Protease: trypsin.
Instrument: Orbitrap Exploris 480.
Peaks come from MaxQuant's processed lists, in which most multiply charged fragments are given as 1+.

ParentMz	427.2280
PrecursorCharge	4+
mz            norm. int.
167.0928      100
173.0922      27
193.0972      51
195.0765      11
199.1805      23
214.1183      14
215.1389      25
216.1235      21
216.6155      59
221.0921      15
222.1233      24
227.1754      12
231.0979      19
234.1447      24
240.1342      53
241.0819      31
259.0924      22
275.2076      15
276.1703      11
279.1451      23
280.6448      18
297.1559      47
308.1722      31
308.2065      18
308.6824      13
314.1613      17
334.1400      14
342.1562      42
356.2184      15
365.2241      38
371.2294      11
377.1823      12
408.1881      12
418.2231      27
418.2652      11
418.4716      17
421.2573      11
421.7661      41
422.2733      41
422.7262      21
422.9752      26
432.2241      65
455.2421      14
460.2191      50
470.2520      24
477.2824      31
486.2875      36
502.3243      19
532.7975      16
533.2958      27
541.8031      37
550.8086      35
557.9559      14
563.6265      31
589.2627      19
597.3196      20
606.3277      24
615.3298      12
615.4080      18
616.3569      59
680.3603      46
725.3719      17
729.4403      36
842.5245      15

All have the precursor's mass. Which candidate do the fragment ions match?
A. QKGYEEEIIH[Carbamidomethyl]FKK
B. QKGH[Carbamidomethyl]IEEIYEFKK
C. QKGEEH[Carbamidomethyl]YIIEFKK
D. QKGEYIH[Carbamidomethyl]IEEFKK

A. Tally of matched b and y ions: 12 for A, 3 for B, 3 for C and 5 for D.

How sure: 0.90
Interpreted peaks: 240.1342 b2-17 | 275.2076 y2 | 297.1559 b3-17 | 308.6824 y4^2 | 356.2184 int EII | 365.2241 y5^2 | 421.2573 int IIH[Carbamidomethyl] | 421.7661 y6^2 | 422.2733 y3 | 422.7262 precursor-18^4 | 422.9752 precursor-17^4 | 455.2421 int IH[Carbamidomethyl]F | 460.2191 b4-17 | 470.2520 int H[Carbamidomethyl]FK | 477.2824 y7-18^2 | 486.2875 y7^2 | 541.8031 y8-18^2 | 550.8086 y8^2 | 589.2627 b5-17 | 606.3277 y9-18^2 | 615.3298 y9^2 | 616.3569 y4 | 725.3719 y11^2 | 729.4403 y5 | 842.5245 y6